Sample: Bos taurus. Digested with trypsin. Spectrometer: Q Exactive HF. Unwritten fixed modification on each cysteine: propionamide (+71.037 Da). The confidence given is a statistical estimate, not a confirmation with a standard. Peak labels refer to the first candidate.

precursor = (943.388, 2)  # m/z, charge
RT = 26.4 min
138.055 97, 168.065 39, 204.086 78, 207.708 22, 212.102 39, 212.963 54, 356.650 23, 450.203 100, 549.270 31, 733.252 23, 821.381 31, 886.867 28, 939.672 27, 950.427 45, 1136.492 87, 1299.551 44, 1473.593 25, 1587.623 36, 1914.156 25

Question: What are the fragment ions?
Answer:
y3 +CEK	450.203
y4 +V	549.270
y7 +SNA	821.381
y8 +E	950.427
y10 +GE	1136.492
y11 +Y	1299.551
y12 +C	1473.593
y13 +N	1587.623
b2 +NP	212.102
b6-NH3	733.252

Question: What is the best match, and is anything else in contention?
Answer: NPSNCYGEESNAVCEK (99%)

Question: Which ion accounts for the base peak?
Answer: m/z 450.203, ion y3, the last 3 residues (CEK), charge 1+.

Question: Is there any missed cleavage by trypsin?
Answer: No.

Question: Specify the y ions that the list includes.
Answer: y3, y4, y7, y8, y10, y11, y12 and y13.